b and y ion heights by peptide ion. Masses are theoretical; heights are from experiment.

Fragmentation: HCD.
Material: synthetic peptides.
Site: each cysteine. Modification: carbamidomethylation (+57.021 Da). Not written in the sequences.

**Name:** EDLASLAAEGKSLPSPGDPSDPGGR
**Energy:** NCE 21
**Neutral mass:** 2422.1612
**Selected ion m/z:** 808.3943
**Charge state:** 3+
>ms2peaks
175.119   9 y1
245.077   96 b2
343.167   72 y7++
358.161   160 b3
386.215   483 y4
429.191   110 y9++
429.198   110 b4
477.717   790 y10++
501.242   9 y5
516.230   84 b5
521.233   28 y11++
543.277   14 b11++
569.760   1000 y12++
586.793   58 b12++
588.274   23 y6
626.302   58 y13++
629.314   137 b6
643.335   44 b13++
669.818   24 y14++
685.326   489 y7
691.862   26 b14++
700.351   111 b7
733.865   43 y15++
735.378   46 b15++
762.376   254 y16++
771.388   72 b8
800.353   52 y8
826.897   208 y17++
857.375   50 y9
862.416   472 y18++
869.928   76 b18++
897.935   554 y19++
900.431   70 b9
954.428   377 y10
997.993   290 y21++
1019.484   31 b21++
1033.511   140 y22++
1041.460   70 y11
1085.547   17 b11
1090.053   23 y23++
1138.512   268 y12
1172.579   71 b12
1285.663   332 b13
1338.628   29 y14
1469.748   102 b15
//

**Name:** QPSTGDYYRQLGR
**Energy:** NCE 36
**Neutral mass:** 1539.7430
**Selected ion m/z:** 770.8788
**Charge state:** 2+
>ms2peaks
175.119   326 y1
226.119   88 b2
232.140   164 y2
345.224   124 y3
396.727   30 y6++
473.283   188 y4
478.259   1000 y7++
658.323   164 y11++
683.823   259 b12++
706.849   248 y12++
955.511   164 y7
1068.474   35 b9
1315.639   49 y11
1366.639   36 b12
//

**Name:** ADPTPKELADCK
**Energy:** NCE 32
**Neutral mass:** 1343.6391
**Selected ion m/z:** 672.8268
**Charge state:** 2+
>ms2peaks
147.113   130 y1
187.071   87 b2
284.124   79 b3
307.143   928 y2
385.172   81 b4
422.170   100 y3
426.727   15 b8++
432.218   33 y7++
480.745   761 y8++
493.208   122 y4
531.268   155 y9++
579.795   843 y10++
606.292   154 y5
610.320   7 b6
637.308   72 y11++
735.334   219 y6
739.362   25 b7
852.446   208 b8
863.429   96 y7
923.483   17 b9
960.482   1000 y8
1038.510   101 b10
1061.530   89 y9
1158.582   86 y10
1198.541   14 b11
//

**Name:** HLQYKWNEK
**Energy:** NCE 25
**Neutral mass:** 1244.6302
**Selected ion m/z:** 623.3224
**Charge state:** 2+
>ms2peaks
147.113   173 y1
251.150   1000 b2
276.155   76 y2
379.209   124 b3
390.198   101 y3
485.748   21 b7++
498.251   12 y7++
542.272   116 b4
550.270   156 b8++
554.793   340 y8++
576.278   172 y4
670.367   91 b5
704.373   89 y5
856.446   36 b6
867.436   210 y6
970.489   57 b7
995.495   681 y7
1099.532   70 b8
1108.579   218 y8
//